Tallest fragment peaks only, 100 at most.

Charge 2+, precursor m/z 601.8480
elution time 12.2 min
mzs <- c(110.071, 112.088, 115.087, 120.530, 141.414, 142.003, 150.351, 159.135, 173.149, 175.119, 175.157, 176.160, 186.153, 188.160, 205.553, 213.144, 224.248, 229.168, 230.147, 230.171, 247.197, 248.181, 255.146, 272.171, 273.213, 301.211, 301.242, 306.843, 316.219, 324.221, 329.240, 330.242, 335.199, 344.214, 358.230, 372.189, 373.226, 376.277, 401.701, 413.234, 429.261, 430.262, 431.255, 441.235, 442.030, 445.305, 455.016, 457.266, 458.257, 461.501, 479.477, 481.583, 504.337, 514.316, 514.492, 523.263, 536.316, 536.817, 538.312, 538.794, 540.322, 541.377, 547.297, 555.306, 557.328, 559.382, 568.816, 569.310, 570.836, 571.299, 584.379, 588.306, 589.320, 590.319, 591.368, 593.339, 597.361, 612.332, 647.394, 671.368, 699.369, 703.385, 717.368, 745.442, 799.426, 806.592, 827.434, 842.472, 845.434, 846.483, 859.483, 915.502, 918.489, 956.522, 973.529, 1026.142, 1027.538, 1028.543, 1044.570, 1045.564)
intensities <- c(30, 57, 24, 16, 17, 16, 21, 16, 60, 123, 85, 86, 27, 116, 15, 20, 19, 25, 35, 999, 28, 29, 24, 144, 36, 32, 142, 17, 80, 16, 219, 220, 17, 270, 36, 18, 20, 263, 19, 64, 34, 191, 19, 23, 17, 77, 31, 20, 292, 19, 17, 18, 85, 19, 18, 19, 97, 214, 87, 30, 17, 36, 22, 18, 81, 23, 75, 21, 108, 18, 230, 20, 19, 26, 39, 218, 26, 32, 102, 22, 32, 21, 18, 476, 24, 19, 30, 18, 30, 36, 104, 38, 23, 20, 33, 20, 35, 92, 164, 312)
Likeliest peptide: [TMT6plex]-NNPGSQK[TMT6plex]
Posterior probability: 99%
PTMs: a TMT 6/10/11-plex tag on the N-terminus and a TMT 6/10/11-plex tag on K7
Protein match: Phosphorylase b kinase regulatory subunit beta (PHKB, Q93100)
Position in protein: 422-428
Species: Homo sapiens
Neutral mass: 1201.681 Da
Order taken from the database: none
Annotation: intact tag = 230.171 | a1 = 316.219 | b1 = 344.214 | y5^2 = 373.226 | y1 = 376.277 | a2 = 430.262 | b2-NH3 = 441.235 | b2 = 458.257 | y2 = 504.337 | b3 = 555.306 | y3 = 591.368 | precursor-NH3^2 = 593.339 | b4 = 612.332 | a5 = 671.368 | b5 = 699.369 | y5 = 745.442 | a6 = 799.426 | b6 = 827.434 | y6 = 859.483

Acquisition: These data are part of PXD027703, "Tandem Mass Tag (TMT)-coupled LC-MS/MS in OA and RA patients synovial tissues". This sample is of Homo sapiens origin. Conditions of this sample: run type: fraction series; material: synovial tissue; mixed groups: rheumatoid arthritis pools and osteoarthritis pools; extract: high pH reversed-phase peptide fraction. The enzyme used for digestion was trypsin. Instrument: Q Exactive (fragmentation by HCD).